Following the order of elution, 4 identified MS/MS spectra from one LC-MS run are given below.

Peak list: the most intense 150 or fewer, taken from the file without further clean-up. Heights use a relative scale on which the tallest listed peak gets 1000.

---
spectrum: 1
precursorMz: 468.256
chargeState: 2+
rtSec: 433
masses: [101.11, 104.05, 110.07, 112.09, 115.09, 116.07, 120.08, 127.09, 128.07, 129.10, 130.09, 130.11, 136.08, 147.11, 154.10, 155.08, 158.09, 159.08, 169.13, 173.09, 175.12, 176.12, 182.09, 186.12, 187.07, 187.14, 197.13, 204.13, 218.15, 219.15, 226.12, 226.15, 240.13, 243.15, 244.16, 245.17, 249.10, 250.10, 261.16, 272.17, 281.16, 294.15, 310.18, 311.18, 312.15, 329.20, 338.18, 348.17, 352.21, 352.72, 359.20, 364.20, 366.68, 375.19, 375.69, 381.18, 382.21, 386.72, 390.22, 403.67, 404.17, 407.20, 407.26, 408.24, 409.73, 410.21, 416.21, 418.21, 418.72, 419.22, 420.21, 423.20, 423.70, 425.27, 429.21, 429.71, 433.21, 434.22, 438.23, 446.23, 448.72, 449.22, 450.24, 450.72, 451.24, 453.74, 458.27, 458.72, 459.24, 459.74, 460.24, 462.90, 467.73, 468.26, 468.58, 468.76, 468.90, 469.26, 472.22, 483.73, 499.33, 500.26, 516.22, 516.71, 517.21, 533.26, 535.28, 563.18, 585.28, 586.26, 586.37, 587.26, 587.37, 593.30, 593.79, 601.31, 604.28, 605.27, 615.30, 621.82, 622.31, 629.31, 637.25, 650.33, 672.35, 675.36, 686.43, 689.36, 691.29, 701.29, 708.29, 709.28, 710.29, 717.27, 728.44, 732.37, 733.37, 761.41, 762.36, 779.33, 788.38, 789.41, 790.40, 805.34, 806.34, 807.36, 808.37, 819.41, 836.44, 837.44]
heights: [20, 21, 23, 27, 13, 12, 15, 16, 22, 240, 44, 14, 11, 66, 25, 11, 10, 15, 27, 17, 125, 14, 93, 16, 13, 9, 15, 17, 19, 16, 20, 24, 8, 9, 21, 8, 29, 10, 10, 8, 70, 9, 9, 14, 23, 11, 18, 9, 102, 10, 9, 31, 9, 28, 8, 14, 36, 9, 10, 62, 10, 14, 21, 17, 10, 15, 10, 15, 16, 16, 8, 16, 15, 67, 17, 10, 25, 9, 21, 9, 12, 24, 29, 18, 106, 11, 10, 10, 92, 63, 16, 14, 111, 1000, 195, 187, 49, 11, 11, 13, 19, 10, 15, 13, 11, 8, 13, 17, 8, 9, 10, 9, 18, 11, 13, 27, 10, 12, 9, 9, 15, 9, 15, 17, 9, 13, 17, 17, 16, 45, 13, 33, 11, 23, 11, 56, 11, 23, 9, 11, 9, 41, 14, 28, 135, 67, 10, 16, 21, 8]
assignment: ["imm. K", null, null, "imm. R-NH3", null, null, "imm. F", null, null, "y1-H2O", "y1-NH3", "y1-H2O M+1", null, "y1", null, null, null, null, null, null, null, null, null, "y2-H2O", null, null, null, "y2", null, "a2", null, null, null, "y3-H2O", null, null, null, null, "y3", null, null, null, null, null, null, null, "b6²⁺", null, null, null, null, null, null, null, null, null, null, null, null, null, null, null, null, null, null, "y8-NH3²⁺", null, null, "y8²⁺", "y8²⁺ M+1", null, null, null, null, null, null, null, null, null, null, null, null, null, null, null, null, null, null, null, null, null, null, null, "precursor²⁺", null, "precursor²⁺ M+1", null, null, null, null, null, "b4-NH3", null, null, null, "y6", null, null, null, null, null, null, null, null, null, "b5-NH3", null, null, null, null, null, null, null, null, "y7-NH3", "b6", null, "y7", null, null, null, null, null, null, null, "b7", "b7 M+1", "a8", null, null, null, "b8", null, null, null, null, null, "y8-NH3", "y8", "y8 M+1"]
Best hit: VFRNTGGGK, probability 0.90

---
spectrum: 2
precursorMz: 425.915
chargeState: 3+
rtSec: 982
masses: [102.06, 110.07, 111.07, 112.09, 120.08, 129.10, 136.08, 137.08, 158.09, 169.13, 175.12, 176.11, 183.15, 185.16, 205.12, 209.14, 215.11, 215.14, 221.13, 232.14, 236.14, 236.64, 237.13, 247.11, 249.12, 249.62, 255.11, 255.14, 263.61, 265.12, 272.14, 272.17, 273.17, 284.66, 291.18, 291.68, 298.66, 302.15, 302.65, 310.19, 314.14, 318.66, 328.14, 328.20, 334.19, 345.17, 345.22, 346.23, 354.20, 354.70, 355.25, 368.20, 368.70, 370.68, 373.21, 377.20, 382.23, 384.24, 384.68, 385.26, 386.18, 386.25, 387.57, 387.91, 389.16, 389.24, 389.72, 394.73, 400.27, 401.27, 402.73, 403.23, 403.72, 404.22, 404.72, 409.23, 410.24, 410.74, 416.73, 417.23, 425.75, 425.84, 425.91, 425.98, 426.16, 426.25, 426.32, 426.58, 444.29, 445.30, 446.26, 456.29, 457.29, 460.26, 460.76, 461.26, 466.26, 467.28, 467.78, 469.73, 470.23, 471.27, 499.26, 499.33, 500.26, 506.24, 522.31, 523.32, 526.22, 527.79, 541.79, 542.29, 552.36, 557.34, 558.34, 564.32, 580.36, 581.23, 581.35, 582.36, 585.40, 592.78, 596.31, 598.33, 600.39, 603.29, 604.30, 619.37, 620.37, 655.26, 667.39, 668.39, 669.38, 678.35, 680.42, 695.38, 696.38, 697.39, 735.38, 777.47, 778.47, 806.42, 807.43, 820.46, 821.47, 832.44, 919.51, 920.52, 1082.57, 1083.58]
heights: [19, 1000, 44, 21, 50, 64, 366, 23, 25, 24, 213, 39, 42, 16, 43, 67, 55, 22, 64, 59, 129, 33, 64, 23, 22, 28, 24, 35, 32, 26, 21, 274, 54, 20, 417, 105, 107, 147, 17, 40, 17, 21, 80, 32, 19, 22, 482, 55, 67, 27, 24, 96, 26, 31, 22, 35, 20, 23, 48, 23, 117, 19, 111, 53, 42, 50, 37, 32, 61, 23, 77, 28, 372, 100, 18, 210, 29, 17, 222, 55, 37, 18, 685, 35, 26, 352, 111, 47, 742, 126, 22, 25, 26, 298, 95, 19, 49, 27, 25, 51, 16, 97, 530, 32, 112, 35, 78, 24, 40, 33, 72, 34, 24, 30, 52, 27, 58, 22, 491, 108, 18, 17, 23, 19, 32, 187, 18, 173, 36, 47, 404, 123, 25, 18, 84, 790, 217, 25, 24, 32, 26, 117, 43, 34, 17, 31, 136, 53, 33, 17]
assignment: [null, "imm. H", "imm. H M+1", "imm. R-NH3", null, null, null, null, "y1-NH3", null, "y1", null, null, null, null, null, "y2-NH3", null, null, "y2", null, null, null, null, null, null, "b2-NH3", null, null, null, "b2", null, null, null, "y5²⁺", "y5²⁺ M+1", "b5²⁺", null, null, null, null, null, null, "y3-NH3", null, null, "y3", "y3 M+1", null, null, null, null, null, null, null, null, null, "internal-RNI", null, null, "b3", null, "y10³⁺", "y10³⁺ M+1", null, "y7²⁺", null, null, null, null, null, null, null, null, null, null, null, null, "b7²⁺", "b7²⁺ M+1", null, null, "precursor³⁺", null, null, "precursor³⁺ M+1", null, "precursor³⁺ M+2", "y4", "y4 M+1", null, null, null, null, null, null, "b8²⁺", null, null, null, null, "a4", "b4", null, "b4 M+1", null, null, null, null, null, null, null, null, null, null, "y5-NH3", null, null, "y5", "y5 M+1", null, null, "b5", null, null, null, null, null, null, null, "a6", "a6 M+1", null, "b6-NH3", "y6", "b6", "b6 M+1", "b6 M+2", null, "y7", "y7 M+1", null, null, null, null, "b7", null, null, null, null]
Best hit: DRNIPVHVIGR, probability 0.99
Probable co-eluting peptide: HVRENVALYPIHPR, 4+, precursor 425.99. Ions: b2 = 237.13, y2 = 272.17, y3 = 409.23, y4 = 522.31, y5 = 619.37, b7 = 806.42, b8 = 919.51, b9 = 1082.57

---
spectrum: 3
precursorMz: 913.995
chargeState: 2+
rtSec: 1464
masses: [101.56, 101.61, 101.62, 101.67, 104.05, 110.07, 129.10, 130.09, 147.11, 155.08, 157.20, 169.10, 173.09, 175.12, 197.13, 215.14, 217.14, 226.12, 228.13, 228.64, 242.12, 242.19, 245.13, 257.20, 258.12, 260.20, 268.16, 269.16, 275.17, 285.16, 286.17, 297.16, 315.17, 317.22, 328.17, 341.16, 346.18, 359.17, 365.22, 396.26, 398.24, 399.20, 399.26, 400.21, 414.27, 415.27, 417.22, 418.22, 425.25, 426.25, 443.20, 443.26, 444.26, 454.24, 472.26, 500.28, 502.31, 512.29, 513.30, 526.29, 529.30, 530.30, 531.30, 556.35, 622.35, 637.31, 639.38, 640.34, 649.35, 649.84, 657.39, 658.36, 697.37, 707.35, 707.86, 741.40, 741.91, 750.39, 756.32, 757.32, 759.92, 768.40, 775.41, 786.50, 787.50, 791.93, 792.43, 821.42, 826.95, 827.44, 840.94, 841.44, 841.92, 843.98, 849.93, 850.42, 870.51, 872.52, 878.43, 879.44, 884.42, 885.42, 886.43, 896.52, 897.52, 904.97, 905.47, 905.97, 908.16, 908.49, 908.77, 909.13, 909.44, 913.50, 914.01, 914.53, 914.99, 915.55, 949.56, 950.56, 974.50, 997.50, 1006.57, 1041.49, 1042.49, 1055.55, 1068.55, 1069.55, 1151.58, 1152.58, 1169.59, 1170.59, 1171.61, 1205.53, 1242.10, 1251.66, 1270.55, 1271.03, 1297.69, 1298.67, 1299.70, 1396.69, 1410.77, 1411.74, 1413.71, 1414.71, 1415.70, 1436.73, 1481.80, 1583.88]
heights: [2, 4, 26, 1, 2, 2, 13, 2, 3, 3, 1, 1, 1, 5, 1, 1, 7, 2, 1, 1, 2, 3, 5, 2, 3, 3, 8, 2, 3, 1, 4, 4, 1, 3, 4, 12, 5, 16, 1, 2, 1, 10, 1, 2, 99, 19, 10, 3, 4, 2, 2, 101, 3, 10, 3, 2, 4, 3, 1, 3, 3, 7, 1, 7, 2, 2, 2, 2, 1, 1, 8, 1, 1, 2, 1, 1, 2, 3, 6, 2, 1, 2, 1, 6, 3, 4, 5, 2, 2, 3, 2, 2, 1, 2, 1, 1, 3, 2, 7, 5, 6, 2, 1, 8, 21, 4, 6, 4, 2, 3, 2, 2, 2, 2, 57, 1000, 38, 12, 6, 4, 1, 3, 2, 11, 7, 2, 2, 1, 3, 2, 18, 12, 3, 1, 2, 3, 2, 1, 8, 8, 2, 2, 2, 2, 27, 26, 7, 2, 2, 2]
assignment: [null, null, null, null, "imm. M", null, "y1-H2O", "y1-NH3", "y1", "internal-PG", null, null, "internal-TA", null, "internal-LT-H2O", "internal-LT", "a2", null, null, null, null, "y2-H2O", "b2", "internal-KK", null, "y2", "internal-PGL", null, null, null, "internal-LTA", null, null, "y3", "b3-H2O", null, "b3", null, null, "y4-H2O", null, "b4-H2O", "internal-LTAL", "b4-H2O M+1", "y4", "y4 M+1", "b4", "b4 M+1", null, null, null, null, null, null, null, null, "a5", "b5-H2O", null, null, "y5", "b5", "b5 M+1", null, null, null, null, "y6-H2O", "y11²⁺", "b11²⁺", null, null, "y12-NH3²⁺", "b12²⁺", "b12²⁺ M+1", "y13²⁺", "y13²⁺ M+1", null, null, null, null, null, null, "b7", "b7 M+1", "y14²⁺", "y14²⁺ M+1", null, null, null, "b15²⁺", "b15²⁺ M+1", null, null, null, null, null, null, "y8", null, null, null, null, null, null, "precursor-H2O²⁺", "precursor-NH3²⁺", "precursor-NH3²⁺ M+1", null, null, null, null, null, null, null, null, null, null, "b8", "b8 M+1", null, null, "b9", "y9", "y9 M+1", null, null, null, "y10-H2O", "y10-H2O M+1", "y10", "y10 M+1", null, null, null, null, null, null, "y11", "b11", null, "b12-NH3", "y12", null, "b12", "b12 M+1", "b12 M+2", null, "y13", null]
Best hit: MLTALKKYGYEDPGLK, probability 0.99

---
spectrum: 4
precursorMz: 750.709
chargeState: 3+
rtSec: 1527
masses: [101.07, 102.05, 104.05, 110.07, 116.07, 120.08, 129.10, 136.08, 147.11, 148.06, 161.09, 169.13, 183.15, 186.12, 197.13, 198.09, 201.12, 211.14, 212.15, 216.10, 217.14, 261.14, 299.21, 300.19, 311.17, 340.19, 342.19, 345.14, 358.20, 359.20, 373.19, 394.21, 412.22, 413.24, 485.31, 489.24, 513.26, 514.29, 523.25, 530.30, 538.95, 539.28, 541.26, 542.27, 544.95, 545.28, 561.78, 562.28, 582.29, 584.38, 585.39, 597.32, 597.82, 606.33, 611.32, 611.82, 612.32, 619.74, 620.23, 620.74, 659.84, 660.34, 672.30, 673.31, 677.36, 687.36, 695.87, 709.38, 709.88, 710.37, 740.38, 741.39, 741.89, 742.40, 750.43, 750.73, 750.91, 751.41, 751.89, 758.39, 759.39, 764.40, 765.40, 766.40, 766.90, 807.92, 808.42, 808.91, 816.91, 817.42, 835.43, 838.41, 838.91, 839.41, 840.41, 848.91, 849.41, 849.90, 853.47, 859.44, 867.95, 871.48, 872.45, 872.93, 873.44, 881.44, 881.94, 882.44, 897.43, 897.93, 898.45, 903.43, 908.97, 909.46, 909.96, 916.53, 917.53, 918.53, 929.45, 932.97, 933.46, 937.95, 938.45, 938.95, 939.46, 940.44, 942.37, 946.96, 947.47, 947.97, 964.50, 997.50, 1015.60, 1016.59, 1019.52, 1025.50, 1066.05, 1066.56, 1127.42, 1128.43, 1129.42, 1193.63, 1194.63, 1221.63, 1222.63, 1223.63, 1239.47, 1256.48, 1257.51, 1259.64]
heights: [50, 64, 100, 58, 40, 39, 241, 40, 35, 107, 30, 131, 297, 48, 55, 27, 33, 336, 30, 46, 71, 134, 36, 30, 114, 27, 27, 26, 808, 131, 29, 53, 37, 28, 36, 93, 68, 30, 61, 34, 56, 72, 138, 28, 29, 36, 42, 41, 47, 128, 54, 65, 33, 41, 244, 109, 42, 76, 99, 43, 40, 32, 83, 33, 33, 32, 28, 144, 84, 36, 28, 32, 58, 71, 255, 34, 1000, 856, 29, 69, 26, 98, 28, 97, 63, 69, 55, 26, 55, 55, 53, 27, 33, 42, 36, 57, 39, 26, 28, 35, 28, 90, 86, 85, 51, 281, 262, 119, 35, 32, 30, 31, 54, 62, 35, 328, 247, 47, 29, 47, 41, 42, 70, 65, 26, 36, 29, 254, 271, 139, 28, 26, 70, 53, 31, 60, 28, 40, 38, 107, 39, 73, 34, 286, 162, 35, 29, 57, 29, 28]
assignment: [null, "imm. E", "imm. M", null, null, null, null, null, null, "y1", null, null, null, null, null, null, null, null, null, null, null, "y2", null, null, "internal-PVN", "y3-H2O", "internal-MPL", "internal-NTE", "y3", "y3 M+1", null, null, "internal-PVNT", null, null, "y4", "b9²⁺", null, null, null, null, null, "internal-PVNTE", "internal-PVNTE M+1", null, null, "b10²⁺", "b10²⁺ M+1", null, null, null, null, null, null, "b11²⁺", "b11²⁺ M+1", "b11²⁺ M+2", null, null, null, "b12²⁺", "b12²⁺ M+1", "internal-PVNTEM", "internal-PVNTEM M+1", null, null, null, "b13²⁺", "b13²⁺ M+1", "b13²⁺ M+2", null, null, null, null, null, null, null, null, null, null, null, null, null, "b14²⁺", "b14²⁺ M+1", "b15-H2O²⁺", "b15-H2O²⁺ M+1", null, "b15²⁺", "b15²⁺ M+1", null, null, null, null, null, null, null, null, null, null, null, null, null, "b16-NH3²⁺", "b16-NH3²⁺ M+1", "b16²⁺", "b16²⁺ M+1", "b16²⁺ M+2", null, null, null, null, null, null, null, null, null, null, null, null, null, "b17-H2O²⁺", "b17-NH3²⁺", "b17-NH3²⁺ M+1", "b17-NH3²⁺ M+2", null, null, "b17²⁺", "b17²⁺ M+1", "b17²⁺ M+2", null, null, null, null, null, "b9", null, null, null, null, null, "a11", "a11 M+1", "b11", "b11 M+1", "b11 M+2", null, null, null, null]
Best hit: KEEPREANAPVPVNTEMPLE, probability 0.99
Probable co-eluting peptide: EVLAHHAIPAGANLTVKDGETISAGTMVAK, 4+, precursor 751.15. Ions: y1 = 147.11, y6 = 606.33, y7 = 677.36, b6 = 687.36, b7 = 758.39, y8 = 764.40, b8 = 871.48

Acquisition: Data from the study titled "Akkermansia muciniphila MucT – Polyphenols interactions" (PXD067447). The sample was taken from Akkermansia muciniphila ATCC BAA-835. Sample conditions: strain: MucT (ATCC BAA-835); material: cells; medium: basal medium; treatment: vehicle control; time: 21 h. Peptides were produced with trypsin as the protease. Instrument used: Orbitrap Exploris 480. Fragmentation used: HCD.